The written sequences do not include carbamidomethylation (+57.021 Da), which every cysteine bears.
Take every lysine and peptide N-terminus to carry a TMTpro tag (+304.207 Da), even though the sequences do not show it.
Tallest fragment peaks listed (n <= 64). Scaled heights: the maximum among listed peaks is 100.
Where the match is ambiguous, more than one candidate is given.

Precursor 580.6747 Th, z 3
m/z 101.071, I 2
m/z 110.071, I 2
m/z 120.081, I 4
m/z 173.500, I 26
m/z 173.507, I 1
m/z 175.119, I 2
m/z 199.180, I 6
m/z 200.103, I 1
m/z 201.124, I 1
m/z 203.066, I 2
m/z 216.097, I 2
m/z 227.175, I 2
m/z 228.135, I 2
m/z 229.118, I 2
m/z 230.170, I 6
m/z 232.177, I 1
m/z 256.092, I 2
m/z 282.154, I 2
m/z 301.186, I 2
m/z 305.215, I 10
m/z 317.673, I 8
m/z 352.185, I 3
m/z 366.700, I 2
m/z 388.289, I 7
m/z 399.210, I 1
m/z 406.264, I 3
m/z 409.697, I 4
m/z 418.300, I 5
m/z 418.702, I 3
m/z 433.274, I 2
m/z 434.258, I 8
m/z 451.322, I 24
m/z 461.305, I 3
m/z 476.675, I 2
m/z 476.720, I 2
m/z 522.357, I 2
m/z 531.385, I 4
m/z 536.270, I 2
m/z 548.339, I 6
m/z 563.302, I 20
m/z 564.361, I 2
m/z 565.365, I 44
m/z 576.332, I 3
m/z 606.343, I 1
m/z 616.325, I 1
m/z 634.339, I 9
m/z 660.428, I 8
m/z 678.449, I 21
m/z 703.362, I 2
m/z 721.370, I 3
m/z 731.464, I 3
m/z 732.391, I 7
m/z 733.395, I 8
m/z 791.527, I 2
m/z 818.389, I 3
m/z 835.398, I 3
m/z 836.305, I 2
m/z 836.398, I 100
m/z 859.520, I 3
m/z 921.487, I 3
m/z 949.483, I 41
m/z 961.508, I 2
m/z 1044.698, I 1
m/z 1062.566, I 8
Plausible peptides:
* EEASDLLLNK [99%]
Formula: C64[13C]14H132N14[15N]4O25
Precursor mass error: +3.5 ppm
Bond coverage: 9 of 9
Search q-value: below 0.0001
Protein match: Unconventional myosin-Ie (Myo1e, E9Q634)
Residues: 720-729
Protein's organism: Mus musculus
Observed mass: 1739.002 Da
Stretches of unproven order: none
Peak annotations:
b5: 836.398
y2: 565.365
b6: 949.483
y1: 451.322
y3: 678.449
b2: 563.302
intact tag: 305.215
b3: 634.339
b1: 434.258
b7: 1062.566
y2-NH3: 548.339
internal LL-CO: 199.180
a6: 921.487
b4: 721.370
b5-H2O: 818.389
a1: 406.264
b4-H2O: 703.362
internal SD: 203.066
y4: 791.527
internal LL: 227.175
internal LN: 228.135
internal DL: 229.118
b3-H2O: 616.325
internal DL-CO: 201.124
a3: 606.343

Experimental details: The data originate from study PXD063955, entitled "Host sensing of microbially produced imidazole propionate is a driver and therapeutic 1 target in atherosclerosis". The sample was obtained from Mus musculus. The proteins underwent trypsin digestion. Fragmentation: HCD; instrument: Orbitrap Fusion.